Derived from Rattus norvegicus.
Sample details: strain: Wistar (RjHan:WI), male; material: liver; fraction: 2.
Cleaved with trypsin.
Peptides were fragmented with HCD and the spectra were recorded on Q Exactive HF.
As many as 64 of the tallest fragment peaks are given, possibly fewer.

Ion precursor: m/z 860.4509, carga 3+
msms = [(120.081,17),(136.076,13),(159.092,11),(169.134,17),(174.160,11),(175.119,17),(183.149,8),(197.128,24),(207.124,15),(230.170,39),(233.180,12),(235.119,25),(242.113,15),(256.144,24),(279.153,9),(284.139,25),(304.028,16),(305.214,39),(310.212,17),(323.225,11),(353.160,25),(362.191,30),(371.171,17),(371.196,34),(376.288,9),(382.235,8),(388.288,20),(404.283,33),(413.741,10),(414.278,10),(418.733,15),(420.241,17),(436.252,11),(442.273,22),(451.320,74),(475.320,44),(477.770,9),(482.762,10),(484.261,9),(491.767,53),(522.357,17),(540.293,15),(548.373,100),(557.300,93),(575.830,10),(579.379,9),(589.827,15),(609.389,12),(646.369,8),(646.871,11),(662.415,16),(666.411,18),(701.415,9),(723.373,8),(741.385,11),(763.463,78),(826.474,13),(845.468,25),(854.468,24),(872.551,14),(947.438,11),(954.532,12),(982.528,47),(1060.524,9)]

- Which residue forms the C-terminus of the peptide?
  Lysine (K)

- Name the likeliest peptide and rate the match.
  1. [TMTpro]-HDPSLQPWSVSYDPGSAK[TMTpro] [0.99]

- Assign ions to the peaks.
  y1 451.32; y2 522.36; y3 609.39; y4 666.41; y5 763.46; y5++ 382.24; b1 442.27; b2 557.30; b2++ 279.15; b4 741.39; b4++ 371.20; b5 854.47; b6 982.53; b6++ 491.77; b7++ 540.29; b4-H2O 723.37; b4-H2O++ 362.19; b5-H2O++ 418.73; b6-H2O++ 482.76; a1 414.28; a5 826.47; a6 954.53; int PGS 242.11; int PW-CO 256.14; int PW 284.14; int PWS-H2O 353.16; int PWS 371.17; Imm-Y 136.08; Imm-W 159.09; intact tag 305.21

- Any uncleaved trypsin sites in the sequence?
  No missed sites.

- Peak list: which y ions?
  y1, y2, y3, y4 and y5.

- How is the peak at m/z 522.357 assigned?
  That peak, m/z 522.357, is y2: the last 2 residues (AK), charge 1+.